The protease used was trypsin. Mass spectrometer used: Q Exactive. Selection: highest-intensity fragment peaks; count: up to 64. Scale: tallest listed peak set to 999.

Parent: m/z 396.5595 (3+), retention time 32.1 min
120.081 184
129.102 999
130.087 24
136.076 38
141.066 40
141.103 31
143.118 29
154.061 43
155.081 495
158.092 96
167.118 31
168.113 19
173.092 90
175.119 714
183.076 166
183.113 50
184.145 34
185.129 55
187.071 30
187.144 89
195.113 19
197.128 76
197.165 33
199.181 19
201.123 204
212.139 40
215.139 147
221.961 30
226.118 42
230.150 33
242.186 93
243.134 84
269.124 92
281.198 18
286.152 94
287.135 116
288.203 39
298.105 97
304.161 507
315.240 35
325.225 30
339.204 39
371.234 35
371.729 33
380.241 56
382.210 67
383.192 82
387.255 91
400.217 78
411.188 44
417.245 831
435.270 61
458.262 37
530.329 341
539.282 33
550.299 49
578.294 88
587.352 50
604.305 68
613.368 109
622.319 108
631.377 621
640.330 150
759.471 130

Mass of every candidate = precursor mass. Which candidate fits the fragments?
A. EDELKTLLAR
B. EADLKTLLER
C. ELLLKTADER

Answer: B

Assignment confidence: 0.99
Fragment ions:
  417.245 y3
  175.119 y1
  631.377 y5
  304.161 y2
  530.329 y4
  183.076 b2-H2O
  640.330 b6-H2O
  215.139 int. TL
  759.471 y6
  287.135 y2-NH3
  613.368 y5-H2O
  298.105 b3-H2O
  158.092 y1-NH3
  286.152 y2-H2O
  242.186 int. LK
  173.092 a2
  187.144 int. TL-CO
  243.134 int. LE
  400.217 y3-NH3
  197.128 int. TL-H2O
  380.241 y6++
  411.188 b4-H2O
  212.139 int. KT-H2O
  458.262 int. DLKT
  371.234 y6-H2O++
  371.729 y6-NH3++
  230.150 int. KT
  539.282 b5-H2O
  187.071 int. AD